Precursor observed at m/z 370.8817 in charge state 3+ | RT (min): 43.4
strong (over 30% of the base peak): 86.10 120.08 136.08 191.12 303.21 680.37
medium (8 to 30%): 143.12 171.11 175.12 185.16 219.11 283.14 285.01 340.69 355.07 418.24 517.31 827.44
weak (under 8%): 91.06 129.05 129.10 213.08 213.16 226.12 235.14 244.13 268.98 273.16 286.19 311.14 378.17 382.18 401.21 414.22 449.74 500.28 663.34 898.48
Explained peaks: Imm-L/I at 86.10 | Imm-F at 120.08 | Imm-Y at 136.08 | int VA-CO at 143.12 | int VA at 171.11 | y1 at 175.12 | a2 at 185.16 | int AF-CO at 191.12 | b2 at 213.16 | int AF at 219.11 | int DK at 244.13 | int FY-CO at 283.14 | y2-NH3 at 286.19 | y2 at 303.21 | int FY at 311.14 | y5 2+ at 340.69 | int YVD at 378.17 | int AFY at 382.18 | y3-NH3 at 401.21 | y6 2+ at 414.22 | y3 at 418.24 | y7 2+ at 449.74 | y4-NH3 at 500.28 | y4 at 517.31 | y5-NH3 at 663.34 | y5 at 680.37 | y6 at 827.44 | y7 at 898.48
Suggested sequence: IVAFYVDKR
Reliability: almost certain
Not ruled out: none
Modifications: none
Molecular formula: C53H83N13O13
Calculated monoisotopic mass: 1109.6233 Da
Precursor mass error: -0.1 ppm
Explained intensity: 89%
Bonds covered: 7 of 8
Residues the ladder does not order: I1-V2

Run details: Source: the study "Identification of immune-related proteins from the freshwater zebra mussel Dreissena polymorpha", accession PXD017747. The origin of the sample is Dreissena polymorpha. Proteins were subjected to digestion with trypsin. Mass spectrometer used: Q Exactive HF.